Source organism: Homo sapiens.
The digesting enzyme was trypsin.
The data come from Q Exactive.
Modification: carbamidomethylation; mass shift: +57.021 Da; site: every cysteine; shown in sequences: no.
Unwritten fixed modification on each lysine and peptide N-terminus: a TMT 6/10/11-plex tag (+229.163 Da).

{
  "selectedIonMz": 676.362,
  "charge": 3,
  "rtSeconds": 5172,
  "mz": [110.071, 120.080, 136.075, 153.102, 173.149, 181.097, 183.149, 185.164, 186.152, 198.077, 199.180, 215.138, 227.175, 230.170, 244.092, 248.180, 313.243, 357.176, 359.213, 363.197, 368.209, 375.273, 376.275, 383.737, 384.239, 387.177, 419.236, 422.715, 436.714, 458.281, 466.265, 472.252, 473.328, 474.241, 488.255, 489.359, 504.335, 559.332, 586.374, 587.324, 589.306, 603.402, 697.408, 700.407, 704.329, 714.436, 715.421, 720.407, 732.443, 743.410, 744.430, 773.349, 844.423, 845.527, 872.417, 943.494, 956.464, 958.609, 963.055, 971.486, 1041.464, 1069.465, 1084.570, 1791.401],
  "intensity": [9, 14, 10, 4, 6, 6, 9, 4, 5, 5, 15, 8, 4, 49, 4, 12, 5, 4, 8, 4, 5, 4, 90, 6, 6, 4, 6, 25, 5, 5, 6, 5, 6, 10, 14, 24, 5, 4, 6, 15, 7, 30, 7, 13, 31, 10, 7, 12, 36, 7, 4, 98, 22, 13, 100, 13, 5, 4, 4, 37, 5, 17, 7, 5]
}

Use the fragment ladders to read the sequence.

The precursor is at m/z 676.362, its charge is 3+, and its neutral mass is 2026.064 Da.

With water plus a proton (19.018) as the starting point, the y ladder from the C-terminus reads:
y1 376.275: +357.257 = K(+229.16)
y2 489.359: +113.084 = L/I
y3 603.402: +114.043 = N
y4 732.443: +129.041 = E
y5 845.527: +113.084 = L/I
y6 958.609: +113.082 = L/I
From the last y ion up to MH+: 1068.46 = a gap that this step does not resolve

We read the b series from the N-terminus, starting from a proton (1.007):
b1 359.213: +358.206 = E with the terminal +229.16
b2 488.255: +129.042 = E
b3 589.306: +101.051 = T
b4 704.329: +115.023 = D
b? 1069.465: +365.136 = a gap that this step does not resolve

Reading, N- to C-terminus: EETD<gap 365.136>LLENLK (unresolved stretches are given as masses). L is written for L/I.

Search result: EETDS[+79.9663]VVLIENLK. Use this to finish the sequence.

S[+79.9663]VV weighs 365.135, for the gap of 365.136.
The whole peptide comes to 2026.064 Da, against 2026.064 measured.

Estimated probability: 0.99
Annotation: 872.417: b6-H3PO4 | 773.349: b5-H3PO4 | 376.275: y1 | 230.170: intact tag | 971.486: b7-H3PO4 | 732.443: y4 | 704.329: b4 | 603.402: y3 | 489.359: y2 | 1069.465: b7 | 199.180: int(LI-CO) | 488.255: b2 | 845.527: y5 | 714.436: y4-H2O | 359.213: b1 | 715.421: y4-NH3 | 589.306: b3 | 1084.570: b8-H3PO4 | 586.374: y3-NH3 | 1041.464: a7 | 244.092: int(EN) | 357.176: int(IEN) | 958.609: y6 | 227.175: int(LI)